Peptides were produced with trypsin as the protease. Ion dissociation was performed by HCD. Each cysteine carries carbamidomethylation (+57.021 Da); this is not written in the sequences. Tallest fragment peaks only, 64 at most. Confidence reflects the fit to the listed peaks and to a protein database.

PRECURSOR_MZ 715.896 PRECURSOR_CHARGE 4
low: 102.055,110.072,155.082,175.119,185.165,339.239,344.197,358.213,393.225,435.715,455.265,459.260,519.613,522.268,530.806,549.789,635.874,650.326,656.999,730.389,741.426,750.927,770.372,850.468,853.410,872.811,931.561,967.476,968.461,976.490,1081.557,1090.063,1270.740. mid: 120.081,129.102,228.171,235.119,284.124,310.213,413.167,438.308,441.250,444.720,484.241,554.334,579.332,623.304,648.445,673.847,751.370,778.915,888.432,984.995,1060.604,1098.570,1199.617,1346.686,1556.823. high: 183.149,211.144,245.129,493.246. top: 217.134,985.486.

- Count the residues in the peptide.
  Length: 25 residues.

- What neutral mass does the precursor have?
  The calculation (m/z − 1.00728) × 4 returns 2859.555 Da.

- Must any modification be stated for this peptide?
  Negative.

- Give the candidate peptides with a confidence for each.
  1) PFPLVKPLPGEEPLFTIPHTQEAFR - 99%

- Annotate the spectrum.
  E immonium (102.055), H immonium (110.072), F immonium (120.081), internal-PG (155.082), y_1 (175.119), internal-PL-28 (183.149), internal-PL (211.144), a_2 (217.134), internal-VK (228.171), internal-PH (235.119), b_2 (245.129), internal-PGE (284.124), internal-PLV (310.213), internal-KPL (339.239), internal-FPL (358.213), y_3 (393.225), internal-PGEE (413.167), y_7-18(2+) (435.715), internal-PLVK (438.308), y_7(2+) (444.720), b_4 (455.265), internal-PLFT (459.260), y_8-18(2+) (484.241), y_8(2+) (493.246), y_13(3+) (519.613), y_4 (522.268), y_9(2+) (549.789), b_5 (554.334), internal-PLPGEE (623.304), internal-PLVKPL (648.445), y_5 (650.326), y_17(3+) (656.999), y_11(2+) (673.847), y_12(2+) (730.389), y_6 (751.370), y_13(2+) (778.915), y_23(3+) (872.811), y_7 (888.432), y_8-18 (967.476), y_8-17 (968.461), y_17-17(2+) (976.490), y_17(2+) (984.995), y_8 (985.486), y_19(2+) (1090.063), y_9 (1098.570), y_10 (1199.617), y_11 (1346.686), y_13 (1556.823)